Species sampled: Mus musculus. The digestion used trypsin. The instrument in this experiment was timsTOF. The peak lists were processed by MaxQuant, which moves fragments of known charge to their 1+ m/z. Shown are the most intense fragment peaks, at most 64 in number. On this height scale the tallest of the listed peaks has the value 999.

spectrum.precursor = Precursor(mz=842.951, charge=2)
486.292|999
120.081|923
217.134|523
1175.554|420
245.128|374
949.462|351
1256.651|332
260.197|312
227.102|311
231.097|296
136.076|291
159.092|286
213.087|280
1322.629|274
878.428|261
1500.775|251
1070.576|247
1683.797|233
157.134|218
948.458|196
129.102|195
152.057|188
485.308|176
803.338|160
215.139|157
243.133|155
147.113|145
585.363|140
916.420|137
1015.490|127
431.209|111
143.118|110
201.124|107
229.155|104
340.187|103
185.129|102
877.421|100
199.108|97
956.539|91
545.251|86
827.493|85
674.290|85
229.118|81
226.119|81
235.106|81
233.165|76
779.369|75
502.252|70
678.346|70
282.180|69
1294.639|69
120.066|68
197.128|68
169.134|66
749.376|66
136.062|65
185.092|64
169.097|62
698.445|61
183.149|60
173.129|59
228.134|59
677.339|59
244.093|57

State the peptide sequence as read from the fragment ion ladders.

Given a precursor m/z of 842.951 and a charge of 2+, the neutral mass equals 1683.887 Da.

y-ion ladder, read starting at the C-terminus, from H2O plus a proton (19.018):
y1 147.113: +128.095 = K
y2 260.197: +113.084 = L/I
y4 486.292: +226.095 = perhaps E + P (order unknown)
y5 585.363: +99.071 = V
y6 698.445: +113.082 = L/I
y7 827.493: +129.048 = E
y8 956.539: +129.046 = E
y9 1070.576: +114.037 = N
y10 1256.651: +186.075 = W
y12 1500.775: +244.124 = perhaps F + P, or L/I + M (order unknown)
From the final y ion to the full peptide (MH+): 184.12 = perhaps A + L/I (order unknown)

The b ions, taken from the N-terminus, build up from a proton (1.007):
b2 185.129: +184.122 = perhaps A + L/I (order unknown)
b3 282.180: +97.051 = P

Across the two ladders, b 282.180 to the complement of y 1256.651: 147.07 = F

Result: [184.122]PFWNEELV[226.095]LK, incomplete where a mass is shown. I and L are not distinguished.

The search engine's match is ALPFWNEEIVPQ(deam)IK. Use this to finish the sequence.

184.122 Da is AL, whose residues add up to 184.121.
226.095 Da is PQ(deam), whose residues add up to 226.095.
Its calculated mass is 1683.887 Da, and the precursor gives 1683.887.

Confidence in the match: 98%
Fragment ions: 120.081 = Imm-F, 129.102 = y_1-H2O+, 147.113 = y_1+, 157.134 = a_2+, 159.092 = Imm-W, 185.129 = b_2+, 260.197 = y_2+, 282.180 = b_3+, 340.187 = PQ(deam)I internal, 431.209 = PFW internal, 486.292 = y_4+, 545.251 = PFWN internal, 585.363 = y_5+, 674.290 = PFWNE internal, 698.445 = y_6+, 803.338 = PFWNEE internal, 827.493 = y_7+, 956.539 = y_8+, 1070.576 = y_9+, 1256.651 = y_10+, 1500.775 = y_12+